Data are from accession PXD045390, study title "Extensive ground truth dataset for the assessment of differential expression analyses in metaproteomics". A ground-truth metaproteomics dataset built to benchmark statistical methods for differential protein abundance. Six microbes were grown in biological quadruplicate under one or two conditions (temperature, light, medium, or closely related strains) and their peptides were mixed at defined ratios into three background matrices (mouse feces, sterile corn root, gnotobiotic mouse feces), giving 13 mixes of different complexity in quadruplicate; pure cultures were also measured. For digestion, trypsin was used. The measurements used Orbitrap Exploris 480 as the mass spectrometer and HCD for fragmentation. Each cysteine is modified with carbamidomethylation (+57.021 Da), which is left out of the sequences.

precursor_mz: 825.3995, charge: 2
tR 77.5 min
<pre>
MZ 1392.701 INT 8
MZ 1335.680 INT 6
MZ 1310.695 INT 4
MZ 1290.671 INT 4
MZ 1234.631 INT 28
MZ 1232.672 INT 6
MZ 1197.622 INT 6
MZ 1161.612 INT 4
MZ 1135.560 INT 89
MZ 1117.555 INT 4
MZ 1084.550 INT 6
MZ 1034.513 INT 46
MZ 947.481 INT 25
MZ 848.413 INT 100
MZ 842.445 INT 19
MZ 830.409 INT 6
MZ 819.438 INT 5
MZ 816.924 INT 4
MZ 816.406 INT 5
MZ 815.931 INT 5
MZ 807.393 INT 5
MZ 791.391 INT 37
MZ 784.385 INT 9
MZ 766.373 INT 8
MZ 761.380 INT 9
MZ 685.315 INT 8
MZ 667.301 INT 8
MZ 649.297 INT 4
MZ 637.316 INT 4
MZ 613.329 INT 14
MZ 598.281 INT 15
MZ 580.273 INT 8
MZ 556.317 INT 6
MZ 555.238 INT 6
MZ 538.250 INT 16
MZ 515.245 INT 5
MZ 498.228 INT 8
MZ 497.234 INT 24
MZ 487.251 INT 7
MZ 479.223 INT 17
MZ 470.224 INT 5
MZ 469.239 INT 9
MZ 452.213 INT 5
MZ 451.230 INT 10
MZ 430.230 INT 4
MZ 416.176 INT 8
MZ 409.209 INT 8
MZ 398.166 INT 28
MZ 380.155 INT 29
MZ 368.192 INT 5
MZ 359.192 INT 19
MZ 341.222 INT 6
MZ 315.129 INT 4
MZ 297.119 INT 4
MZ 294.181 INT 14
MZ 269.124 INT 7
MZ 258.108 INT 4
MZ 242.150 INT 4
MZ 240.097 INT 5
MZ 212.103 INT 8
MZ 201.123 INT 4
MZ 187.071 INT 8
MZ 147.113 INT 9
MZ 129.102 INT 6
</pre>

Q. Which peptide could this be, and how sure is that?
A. EGAGTVTSVGPGVEDFK [0.99]

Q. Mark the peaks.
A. 848.413 [y8]; 1135.560 [y11]; 1034.513 [y10]; 791.391 [y7]; 1234.631 [y12]; 398.166 [b5-H2O]; 947.481 [y9]; 497.234 [b6-H2O]; 359.192 [internal GTVT]; 538.250 [y4]; 598.281 [b7-H2O]; 294.181 [y2]; 784.385 [b9-H2O]; 147.113 [y1]; 416.176 [b5]; 187.071 [b2]; 685.315 [b8-H2O]; 212.103 [internal GPG]; 409.209 [y3]; 1392.701 [y14]; 487.251 [a6]; 1335.680 [y13]; 129.102 [y1-H2O]; 830.409 [y8-H2O]; 515.245 [b6]; 240.097 [b3-H2O]; 201.123 [internal TV]; 1117.555 [y11-H2O]; 297.119 [b4-H2O]; 637.316 [y5]; 315.129 [b4]; 258.108 [b3]

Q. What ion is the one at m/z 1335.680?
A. The peak at m/z 1335.680 belongs to y13, i.e. the last 13 residues (TVTSVGPGVEDFK), charge 1+.

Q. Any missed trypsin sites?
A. No, none.